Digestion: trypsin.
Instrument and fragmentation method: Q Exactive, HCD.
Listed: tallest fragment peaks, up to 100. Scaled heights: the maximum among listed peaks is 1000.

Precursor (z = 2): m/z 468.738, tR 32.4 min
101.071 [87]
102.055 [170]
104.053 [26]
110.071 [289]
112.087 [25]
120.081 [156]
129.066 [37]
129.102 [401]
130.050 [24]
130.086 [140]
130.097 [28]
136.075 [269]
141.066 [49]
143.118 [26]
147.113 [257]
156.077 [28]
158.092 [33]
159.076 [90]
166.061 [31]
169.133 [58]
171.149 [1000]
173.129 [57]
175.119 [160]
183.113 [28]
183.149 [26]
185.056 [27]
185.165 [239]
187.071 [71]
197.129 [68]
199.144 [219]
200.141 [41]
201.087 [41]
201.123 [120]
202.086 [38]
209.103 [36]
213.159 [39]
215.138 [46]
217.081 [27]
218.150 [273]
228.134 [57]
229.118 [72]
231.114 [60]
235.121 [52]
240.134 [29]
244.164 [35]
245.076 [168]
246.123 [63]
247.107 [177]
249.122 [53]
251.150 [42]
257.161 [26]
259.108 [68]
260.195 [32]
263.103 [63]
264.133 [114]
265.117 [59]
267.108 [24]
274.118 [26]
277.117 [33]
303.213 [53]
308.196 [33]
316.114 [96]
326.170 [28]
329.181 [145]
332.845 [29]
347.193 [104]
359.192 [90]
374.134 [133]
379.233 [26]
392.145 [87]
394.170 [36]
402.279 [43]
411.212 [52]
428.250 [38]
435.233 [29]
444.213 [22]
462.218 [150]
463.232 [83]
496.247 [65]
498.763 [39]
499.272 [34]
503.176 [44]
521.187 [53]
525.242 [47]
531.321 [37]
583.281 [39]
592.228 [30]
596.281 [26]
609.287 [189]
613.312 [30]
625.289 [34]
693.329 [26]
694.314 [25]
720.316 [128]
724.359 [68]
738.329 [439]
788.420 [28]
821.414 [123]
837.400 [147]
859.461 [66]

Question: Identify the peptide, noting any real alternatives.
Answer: VVEFDEAK (high, 99%)

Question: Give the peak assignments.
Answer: y1 (147.113); y2 (218.150); y3 (347.193); y4 (462.218); y5 (609.287); y6 (738.329); y7 (837.400); b2 (199.144); y1-H2O (129.102); y1-NH3 (130.086); y2-H2O (200.141); y2-NH3 (201.123); y3-H2O (329.181); y4-H2O (444.213); y6-H2O (720.316); a2 (171.149); int. DEA (316.114); int. EFD-H2O (374.134); int. EFD (392.145); int. EFDE (521.187); immonium E (102.055); immonium F (120.081)